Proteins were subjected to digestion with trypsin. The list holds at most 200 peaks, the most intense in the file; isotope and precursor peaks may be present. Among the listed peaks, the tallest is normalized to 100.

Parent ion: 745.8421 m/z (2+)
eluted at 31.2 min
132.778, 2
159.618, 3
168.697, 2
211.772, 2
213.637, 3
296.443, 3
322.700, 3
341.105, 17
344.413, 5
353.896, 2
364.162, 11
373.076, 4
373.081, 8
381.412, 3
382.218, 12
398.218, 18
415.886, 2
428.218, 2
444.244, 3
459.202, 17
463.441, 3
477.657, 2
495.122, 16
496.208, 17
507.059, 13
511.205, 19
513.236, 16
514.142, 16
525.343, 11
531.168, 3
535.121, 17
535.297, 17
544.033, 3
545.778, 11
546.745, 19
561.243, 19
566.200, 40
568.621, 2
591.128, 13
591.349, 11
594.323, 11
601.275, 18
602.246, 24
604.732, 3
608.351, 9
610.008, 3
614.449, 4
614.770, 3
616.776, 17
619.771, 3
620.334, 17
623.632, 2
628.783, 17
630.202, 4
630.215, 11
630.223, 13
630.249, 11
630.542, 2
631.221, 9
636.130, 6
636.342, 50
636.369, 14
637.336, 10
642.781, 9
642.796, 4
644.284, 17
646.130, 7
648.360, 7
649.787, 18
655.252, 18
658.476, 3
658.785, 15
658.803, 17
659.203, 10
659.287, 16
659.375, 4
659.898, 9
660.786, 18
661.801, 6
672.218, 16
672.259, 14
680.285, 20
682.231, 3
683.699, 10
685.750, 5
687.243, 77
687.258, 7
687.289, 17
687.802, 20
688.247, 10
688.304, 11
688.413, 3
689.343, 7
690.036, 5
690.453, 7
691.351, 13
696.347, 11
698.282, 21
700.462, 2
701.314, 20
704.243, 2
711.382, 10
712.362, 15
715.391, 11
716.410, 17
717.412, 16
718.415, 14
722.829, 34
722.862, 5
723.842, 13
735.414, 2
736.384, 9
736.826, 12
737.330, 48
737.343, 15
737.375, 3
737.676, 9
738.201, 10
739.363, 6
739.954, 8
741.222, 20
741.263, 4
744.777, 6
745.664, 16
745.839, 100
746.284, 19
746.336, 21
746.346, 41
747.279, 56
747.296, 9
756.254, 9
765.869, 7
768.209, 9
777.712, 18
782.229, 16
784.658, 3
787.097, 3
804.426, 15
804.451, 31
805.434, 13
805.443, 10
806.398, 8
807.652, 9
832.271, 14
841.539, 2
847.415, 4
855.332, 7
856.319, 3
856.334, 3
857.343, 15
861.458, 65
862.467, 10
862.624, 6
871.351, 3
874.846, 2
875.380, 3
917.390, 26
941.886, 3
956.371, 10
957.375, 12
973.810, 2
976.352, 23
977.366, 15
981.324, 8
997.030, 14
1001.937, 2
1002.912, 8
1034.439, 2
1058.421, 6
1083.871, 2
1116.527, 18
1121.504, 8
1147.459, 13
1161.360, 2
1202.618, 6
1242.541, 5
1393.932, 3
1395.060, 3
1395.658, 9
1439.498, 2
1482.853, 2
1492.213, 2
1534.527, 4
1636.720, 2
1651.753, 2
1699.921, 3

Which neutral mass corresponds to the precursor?
In daltons, 1489.670, from (m/z − 1.00728) × 2.

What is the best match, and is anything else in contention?
* LGGIGHTPAGPY[Phospho]DGV: 0.99

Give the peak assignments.
535.297 -> b6, 566.200 -> internal PAGPY[Phospho], 601.275 -> b12++, 608.351 -> a7, 630.215 -> y5, 636.342 -> b7, 649.787 -> b13-H2O++, 658.785 -> b13++, 659.287 -> b13++ M+1, 660.786 -> y13++, 680.285 -> y14-H2O++, 687.243 -> y6, 687.289 -> b14++, 715.391 -> b8-H2O, 736.826 -> precursor-H2O++, 737.330 -> precursor-NH3++, 745.839 -> precursor++, 746.336 -> precursor++ M+1, 746.346 -> precursor++ M+1, 804.426 -> b9, 805.434 -> b9 M+1, 855.332 -> y8, 856.334 -> y8 M+1, 861.458 -> b10, 862.467 -> b10 M+1, 956.371 -> y9

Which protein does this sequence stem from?
Tigger transposable element-derived protein 5 (TIGD5, Q53EQ6), residues 628 to 642.

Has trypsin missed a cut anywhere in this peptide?
The peptide contains none.

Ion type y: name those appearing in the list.
y5, y6, y8, y9 and y13.

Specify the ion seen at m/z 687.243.
m/z 687.243 is identified as y6, representing the last 6 residues (GPYDGV), charge 1+.